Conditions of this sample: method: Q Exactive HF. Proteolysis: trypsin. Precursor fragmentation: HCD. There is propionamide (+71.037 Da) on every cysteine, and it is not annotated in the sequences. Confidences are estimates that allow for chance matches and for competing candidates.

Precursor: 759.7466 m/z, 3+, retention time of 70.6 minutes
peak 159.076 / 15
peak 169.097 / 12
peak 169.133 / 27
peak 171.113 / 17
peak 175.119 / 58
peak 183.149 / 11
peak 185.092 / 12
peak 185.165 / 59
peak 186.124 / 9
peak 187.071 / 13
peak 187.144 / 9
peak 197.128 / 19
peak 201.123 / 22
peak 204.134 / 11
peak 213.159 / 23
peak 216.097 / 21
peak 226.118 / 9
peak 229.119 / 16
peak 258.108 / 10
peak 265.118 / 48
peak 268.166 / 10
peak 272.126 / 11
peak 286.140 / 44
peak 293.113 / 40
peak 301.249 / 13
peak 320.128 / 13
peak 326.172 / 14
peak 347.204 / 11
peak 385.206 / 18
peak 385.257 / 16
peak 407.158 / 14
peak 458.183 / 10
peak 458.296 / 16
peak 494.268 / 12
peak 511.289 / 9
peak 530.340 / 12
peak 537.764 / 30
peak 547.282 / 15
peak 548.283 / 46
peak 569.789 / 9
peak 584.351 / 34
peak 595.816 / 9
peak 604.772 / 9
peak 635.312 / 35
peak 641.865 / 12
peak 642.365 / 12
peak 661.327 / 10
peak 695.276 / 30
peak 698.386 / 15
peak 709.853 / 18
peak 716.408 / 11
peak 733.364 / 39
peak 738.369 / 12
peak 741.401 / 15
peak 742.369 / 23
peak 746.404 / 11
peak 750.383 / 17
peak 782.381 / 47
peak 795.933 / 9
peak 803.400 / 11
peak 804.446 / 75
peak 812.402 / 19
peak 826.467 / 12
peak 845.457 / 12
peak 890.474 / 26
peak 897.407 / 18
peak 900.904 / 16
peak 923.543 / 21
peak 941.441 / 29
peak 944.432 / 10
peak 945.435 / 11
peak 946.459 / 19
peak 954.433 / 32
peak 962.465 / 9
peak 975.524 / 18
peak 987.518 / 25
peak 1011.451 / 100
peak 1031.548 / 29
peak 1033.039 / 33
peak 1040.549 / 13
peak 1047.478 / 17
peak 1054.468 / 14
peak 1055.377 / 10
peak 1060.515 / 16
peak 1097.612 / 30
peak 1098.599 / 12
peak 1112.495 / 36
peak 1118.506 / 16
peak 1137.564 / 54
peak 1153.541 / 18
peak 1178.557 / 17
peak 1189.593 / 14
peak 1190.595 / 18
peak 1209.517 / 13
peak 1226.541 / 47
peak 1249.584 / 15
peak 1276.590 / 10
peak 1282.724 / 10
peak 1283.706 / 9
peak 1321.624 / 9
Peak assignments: 185.17 (a_2), 213.16 (b_2), 385.21 (b_4), 530.34 (y_4), 641.87 (y_12++), 642.37 (y_12++ 13C), 795.93 (y_15-NH3++), 804.45 (y_15++), 890.47 (y_17++), 975.52 (y_19++), 1033.04 (y_20++), 1097.61 (y_10), 1282.72 (y_12)
Likeliest peptide: VIDGLGDPIDGKGPIQGDVQRK (fairly confident, 90%)
Modifications: none; Molecular formula: C98H165N29O33; Calculated monoisotopic mass: 2276.2125 Da; Precursor error: +2.4 ppm; Bond coverage: 8 of 21; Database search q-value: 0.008; From protein: ATP synthase subunit alpha (PANT1444_LOCUS12578, A0A7S0HS29); Location: 158-179; Stretches of unproven order: V1-I2, G6-D7, P8-D10, G11-K12, G13-D18, V19-K22